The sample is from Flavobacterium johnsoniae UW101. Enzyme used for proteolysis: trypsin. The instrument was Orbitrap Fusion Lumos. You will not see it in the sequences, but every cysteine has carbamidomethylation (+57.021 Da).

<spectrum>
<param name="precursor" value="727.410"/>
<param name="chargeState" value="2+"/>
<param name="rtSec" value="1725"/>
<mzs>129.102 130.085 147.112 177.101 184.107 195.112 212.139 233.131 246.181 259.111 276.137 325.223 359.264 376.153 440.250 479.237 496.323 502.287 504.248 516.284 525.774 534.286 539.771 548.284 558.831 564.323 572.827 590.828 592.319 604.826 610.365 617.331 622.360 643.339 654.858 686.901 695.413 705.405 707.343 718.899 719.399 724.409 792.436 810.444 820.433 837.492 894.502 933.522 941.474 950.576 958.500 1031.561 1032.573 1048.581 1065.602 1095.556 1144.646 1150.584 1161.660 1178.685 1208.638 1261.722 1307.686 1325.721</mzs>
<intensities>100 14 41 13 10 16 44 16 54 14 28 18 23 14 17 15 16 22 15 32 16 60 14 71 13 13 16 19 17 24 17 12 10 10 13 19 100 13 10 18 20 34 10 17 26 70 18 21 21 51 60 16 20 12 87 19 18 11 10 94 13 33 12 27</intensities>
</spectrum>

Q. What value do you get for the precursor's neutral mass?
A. That works out to 1452.805 Da: (m/z − 1.00728) × 2.

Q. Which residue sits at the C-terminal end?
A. Residue: lysine (K).

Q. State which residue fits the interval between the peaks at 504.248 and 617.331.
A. gap=113.083; residue=leucine or isoleucine (L/I); residue mass=113.084

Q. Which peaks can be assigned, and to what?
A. y1+ = 147.112 | y2+ = 246.181 | y3+ = 359.264 | y4+ = 496.323 | y5+ = 610.365 | y6+ = 724.409 | y7+ = 837.492 | y8+ = 950.576 | y9+ = 1065.602 | y10+ = 1178.685 | y11+ = 1325.721 | b2+ = 276.137 | b4+ = 504.248 | b5+ = 617.331 | b8+ = 958.500 | b9+ = 1095.556 | b9++ = 548.284 | b10+ = 1208.638 | b10++ = 604.826 | y1-H2O+ = 129.102 | y1-NH3+ = 130.085 | y9-NH3+ = 1048.581 | y10-NH3+ = 1161.660 | y11-CH4SO+ = 1261.722 | b2-CH4SO+ = 212.139 | b2-NH3+ = 259.111 | b3-CH4SO+ = 325.223 | b4-CH4SO+ = 440.250 | b8-CH4SO+ = 894.502 | b8-NH3+ = 941.474 | b9-CH4SO+ = 1031.561 | b9-NH3++ = 539.771 | b10-CH4SO+ = 1144.646 | precursor-CH4SO++ = 695.413 | precursor-NH3++ = 718.899 | int. M(+15.99)ID = 376.153 | int. LNNH = 479.237 | precursor-NH3++ isotope = 719.399 | b9-CH4SO+ isotope = 1032.573

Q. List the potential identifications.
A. KM(+15.99)IDILNNHIVK
Reliability: near certain
Other possibilities: -

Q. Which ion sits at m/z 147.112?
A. Peak m/z 147.112 -> y1+: the last residue (K), charge 1+.

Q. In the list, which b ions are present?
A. b2, b4, b5, b8, b9 and b10.

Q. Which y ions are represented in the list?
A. y1, y2, y3, y4, y5, y6, y7, y8, y9, y10 and y11.